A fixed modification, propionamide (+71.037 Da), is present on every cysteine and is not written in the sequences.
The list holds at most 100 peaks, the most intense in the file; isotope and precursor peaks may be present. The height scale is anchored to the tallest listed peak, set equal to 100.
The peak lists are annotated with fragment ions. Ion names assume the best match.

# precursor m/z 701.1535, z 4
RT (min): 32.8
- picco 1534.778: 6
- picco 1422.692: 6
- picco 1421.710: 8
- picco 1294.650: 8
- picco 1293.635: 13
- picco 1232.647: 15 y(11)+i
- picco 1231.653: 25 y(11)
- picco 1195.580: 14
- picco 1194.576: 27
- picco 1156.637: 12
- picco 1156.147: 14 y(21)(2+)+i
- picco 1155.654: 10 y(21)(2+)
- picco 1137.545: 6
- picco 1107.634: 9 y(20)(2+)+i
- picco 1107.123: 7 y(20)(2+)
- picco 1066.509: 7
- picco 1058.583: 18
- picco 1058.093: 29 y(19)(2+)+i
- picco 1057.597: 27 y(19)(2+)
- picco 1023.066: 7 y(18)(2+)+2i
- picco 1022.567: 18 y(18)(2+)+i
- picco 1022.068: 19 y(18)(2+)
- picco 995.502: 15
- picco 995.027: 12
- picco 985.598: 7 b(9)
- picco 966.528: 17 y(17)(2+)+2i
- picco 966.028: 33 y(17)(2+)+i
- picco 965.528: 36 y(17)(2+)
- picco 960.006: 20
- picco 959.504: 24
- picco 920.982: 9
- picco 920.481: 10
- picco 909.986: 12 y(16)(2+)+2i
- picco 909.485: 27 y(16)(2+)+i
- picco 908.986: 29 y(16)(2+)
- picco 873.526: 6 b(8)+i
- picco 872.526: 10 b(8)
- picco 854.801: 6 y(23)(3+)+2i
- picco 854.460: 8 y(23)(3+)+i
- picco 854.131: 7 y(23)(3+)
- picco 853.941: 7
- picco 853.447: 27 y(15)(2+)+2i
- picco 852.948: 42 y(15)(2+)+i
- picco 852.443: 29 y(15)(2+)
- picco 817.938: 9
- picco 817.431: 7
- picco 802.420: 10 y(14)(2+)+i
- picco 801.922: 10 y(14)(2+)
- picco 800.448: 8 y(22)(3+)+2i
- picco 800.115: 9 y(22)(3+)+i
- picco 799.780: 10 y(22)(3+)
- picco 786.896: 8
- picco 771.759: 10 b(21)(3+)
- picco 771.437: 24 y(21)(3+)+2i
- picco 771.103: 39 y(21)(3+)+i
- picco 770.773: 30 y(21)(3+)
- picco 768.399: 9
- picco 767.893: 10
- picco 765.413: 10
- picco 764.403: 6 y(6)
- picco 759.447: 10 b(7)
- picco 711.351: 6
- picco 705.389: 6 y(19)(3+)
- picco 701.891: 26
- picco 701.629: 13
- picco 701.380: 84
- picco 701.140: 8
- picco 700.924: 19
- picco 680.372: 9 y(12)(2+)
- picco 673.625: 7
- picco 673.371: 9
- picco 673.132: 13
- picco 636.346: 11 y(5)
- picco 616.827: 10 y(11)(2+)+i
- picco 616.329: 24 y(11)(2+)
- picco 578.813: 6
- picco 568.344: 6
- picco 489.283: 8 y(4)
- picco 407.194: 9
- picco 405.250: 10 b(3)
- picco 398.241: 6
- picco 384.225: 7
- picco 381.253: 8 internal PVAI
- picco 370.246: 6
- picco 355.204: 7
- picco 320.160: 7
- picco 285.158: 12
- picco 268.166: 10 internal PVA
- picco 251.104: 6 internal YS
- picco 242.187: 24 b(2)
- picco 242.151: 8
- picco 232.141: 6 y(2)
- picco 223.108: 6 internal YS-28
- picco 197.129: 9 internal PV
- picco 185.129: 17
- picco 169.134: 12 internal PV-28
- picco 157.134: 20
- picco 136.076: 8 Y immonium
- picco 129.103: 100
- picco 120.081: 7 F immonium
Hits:
- LKYSPVAILLTNEKPEGALQFKEGR | 90%
Monoisotopic mass: 2800.5487 Da
Mass error: +12.9 ppm
Bonds covered: 16 of 24
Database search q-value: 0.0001
Probably co-isolated: LAGGVAVIQVGAATETEMKEK, 3+, precursor 701.38. Ions: b(2) 185.129, b(3) 242.151, b(5) 398.241, b(7) 568.344, y(9) 1066.509, y(10) 1137.545, y(11) 1194.576, y(12) 1293.635, y(14) 1534.778

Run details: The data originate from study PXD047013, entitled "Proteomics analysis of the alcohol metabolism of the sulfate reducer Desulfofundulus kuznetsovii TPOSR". The origin of the sample is Desulfofundulus sp. TPOSR. Experimental condition: strain: TPOSR (DSM 110707); genome: GCF_011393055.1; material: cells; treatment: lactate (20 mM) as electron donor; time: mid-exponential phase. Enzyme used for proteolysis: trypsin. The instrument was Orbitrap Exploris 480, and the fragmentation method was HCD.